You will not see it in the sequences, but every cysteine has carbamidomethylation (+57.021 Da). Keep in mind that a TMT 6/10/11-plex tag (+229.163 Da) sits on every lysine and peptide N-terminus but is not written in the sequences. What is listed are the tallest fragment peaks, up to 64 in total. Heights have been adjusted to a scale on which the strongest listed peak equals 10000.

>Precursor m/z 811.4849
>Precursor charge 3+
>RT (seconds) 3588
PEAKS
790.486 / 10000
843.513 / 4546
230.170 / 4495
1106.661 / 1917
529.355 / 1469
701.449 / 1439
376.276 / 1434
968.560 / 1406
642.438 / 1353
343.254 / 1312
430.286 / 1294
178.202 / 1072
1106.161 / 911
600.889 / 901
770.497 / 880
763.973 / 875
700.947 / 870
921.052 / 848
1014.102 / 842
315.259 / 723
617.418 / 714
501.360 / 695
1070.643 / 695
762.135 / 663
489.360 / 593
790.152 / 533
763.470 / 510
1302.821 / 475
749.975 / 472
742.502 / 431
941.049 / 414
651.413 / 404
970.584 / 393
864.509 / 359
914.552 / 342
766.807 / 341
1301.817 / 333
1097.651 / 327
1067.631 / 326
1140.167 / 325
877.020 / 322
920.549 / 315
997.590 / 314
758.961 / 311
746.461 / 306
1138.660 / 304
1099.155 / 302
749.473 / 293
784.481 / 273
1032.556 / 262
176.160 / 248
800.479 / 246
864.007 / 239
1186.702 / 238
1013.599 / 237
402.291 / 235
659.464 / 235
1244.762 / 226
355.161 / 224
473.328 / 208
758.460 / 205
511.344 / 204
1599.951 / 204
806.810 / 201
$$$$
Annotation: 230.170 whole tag | 315.259 a1 | 343.254 b1 | 355.161 int. PEQ | 376.276 y1 | 402.291 a2 | 430.286 b2 | 489.360 y2 | 501.360 a3 | 511.344 b3-H2O | 529.355 b3 | 600.889 y6^2+ | 617.418 y3 | 642.438 b4 | 651.413 y7^2+ | 700.947 y8^2+ | 701.449 y8^2+ iso1 | 742.502 a5 | 746.461 y4 | 758.460 y9^2+ | 758.961 y9^2+ iso1 | 770.497 b5 | 790.152 parent-CH4SO^3+ | 843.513 y5 | 968.560 b7-CH4SO | 1032.556 b7 | 1067.631 b8-CH4SO | 1301.817 y7 | 1302.821 y7 iso1
Putative IDs: {"LSVLQM[+15.9949]DVTKPEQIK": 0.99}
Modified residues: oxidation on M6
Monoisotopic mass: 2431.4329 Da
Precursor mass error: +0.0 ppm
Share of listed intensity explained: 52%
Bonds covered: 14 of 14
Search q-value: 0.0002
Species: Mus musculus
Measured neutral mass: 2431.433 Da
Order not fixed by the main ion series: none

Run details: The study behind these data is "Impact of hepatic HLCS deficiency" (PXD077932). Sample species: Mus musculus. The sample: run type: fraction series; material: liver; genotype: Hlcs floxed; time: 24 h fasted; tmt mix: eGFP-injected control and iCre-injected Hlcs liver knockout; fraction: 11. The sample was digested using trypsin. The mass spectrometer used was Orbitrap Fusion Lumos, with HCD as the fragmentation method.